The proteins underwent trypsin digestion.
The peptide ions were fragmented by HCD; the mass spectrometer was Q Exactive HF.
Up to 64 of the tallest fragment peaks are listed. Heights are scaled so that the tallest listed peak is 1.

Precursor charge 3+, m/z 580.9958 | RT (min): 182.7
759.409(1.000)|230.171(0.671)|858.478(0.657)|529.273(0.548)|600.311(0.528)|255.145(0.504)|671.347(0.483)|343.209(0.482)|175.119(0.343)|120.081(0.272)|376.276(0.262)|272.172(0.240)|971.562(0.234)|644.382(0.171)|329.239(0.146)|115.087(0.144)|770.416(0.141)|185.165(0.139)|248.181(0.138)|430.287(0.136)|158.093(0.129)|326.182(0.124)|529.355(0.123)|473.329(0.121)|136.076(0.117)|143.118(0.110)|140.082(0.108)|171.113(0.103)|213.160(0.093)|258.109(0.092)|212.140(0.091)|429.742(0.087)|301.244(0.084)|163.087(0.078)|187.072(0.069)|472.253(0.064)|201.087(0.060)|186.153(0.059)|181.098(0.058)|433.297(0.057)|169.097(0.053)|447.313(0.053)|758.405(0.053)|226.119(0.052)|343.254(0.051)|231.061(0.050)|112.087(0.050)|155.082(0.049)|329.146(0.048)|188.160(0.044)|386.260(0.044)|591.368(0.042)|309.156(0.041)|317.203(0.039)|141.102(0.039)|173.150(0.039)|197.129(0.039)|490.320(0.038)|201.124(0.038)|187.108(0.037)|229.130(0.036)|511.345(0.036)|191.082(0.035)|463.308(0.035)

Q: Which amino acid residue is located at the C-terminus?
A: That is arginine (R).

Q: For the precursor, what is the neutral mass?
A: Computed: 1739.966 Da. Method: (m/z − 1.00728) × 3.

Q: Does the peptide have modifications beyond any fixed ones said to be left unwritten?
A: Yes. Reportable: a TMT 6/10/11-plex tag on the N-terminus.

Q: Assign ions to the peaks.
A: 175.119 is y1, 272.172 is y2, 343.209 is y3, 472.253 is y4, 529.273 is y5, 600.311 is y6, 671.347 is y7, 770.416 is y8, 329.239 is b1, 430.287 is b2, 529.355 is b3, 644.382 is b4, 759.409 is b5, 858.478 is b6, 971.562 is b7, 158.093 is y1-NH3, 255.145 is y2-NH3, 326.182 is y3-NH3, 511.345 is b3-H2O, 301.244 is a1, 141.102 is internal-AP-CO, 143.118 is internal-VA-CO, 169.097 is internal-AP, 171.113 is internal-VA, 185.165 is internal-VL-CO, 187.072 is internal-GE, 201.087 is internal-EA, 201.124 is internal-TV, 213.160 is internal-VL, 231.061 is internal-DD, 258.109 is internal-AGE, 329.146 is internal-AAGE, 112.087 is imm. R-NH3, 230.171 is intact tag

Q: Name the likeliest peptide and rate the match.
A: [TMT6plex]-VTVDDVLVAAGEAPR
Probability: 0.99

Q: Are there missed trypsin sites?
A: No site was missed.